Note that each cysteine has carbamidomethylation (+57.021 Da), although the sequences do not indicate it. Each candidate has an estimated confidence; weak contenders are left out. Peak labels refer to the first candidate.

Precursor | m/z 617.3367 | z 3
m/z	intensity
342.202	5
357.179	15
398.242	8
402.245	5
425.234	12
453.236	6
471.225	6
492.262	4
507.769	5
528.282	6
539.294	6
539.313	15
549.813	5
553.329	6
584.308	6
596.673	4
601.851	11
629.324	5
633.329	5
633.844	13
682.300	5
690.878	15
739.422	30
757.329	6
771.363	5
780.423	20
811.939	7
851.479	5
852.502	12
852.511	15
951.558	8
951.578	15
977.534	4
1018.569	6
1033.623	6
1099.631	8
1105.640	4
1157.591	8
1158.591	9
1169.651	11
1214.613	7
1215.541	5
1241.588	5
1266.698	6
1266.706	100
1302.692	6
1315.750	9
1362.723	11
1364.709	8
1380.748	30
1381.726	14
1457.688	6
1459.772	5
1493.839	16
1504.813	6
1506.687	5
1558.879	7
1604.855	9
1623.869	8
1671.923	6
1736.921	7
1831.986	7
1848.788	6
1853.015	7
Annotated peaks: 402.245 y3 +INR, 539.313 y4 +H, 739.422 y6 +SL, 852.502 y7 +I, 951.578 y8 +V, 549.813 y9 2+ +M(ox), 1169.651 y10 +A, 1266.698 y11 +P, 633.844 y11 2+, 1380.748 y12 +N, 690.878 y12 2+, 1493.839 y13 +L, 811.939 y14 2+ +E, 1736.921 y15 +N, 357.179 b3 +INE, 584.308 b5 +LN, 1362.723 y12-H2O, 1558.879 y14-CH4SO, 1604.855 y14-H2O, 453.236 b4-NH3, 471.225 internal NELN
Ranked matches:
* INELNPAM(ox)VISLHINR: 0.99
Modified residues: oxidation on M8 | Molecular formula: C80H136N24O24S | Calculated mass: 1848.9880 Da | Precursor error: +0.1 ppm | Share of listed intensity explained: 39% | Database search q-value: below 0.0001 | Precursor neutral mass: 1848.988 Da

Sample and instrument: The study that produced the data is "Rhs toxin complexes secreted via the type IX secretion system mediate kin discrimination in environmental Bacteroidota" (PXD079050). Derived from Chryseobacterium nematophagum. Protease: trypsin. Mass spectrometer: timsTOF HT.